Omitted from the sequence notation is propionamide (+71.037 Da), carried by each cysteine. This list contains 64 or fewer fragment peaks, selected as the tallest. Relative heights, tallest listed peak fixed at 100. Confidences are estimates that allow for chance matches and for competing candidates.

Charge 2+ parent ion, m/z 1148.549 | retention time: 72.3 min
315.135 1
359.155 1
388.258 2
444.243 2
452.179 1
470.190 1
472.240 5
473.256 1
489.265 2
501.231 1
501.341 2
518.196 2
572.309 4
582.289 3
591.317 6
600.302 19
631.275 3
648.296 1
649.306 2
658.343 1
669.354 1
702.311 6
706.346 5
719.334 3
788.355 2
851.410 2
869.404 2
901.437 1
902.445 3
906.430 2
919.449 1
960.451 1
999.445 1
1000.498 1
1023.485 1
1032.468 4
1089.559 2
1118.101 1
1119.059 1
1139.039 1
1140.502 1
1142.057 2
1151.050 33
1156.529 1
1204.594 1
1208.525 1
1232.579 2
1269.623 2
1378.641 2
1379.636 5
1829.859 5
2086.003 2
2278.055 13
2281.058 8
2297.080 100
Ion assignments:
m/z 702.311: b7-17
m/z 631.275: b6-17
m/z 719.334: b7
m/z 388.258: y3
m/z 1089.559: y12
m/z 501.341: y4
m/z 788.355: b8-18
m/z 518.196: b5-17
m/z 919.449: b9
m/z 648.296: b6
m/z 901.437: b9-18
m/z 315.135: b3
Rank 1: QGEYGLASICNGGGGASAMLIQK
Posterior probability: 90%
Modifications: only the fixed ones | Chemical formula: C96H158N28O33S2 | Calculated mass: 2295.0988 Da | Explained intensity: 10% | Backbone bonds with an ion: 7 of 22 | Protein: Acetyl-CoA acetyltransferase, mitochondrial (ACAT1, P24752) | Location: 404-426 | Taxon: Homo sapiens | Neutral mass: 2295.083 Da | Order taken from the database: Q1-E3, Y4-L6, S8-I9, C10-N11, G12-M19, I21-K23

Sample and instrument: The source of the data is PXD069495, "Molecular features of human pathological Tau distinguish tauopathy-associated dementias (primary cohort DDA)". The sample comes from Homo sapiens. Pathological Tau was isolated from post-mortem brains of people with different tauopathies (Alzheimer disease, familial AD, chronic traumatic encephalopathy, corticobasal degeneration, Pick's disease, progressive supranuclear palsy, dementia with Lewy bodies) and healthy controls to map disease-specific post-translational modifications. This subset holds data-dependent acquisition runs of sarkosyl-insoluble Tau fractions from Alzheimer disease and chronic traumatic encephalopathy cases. Sample details: material: cerebral cortex; clinical group: chronic traumatic encephalopathy; extract: sarkosyl-insoluble fraction. The proteins underwent trypsin digestion. Note that the instrument was timsTOF Pro.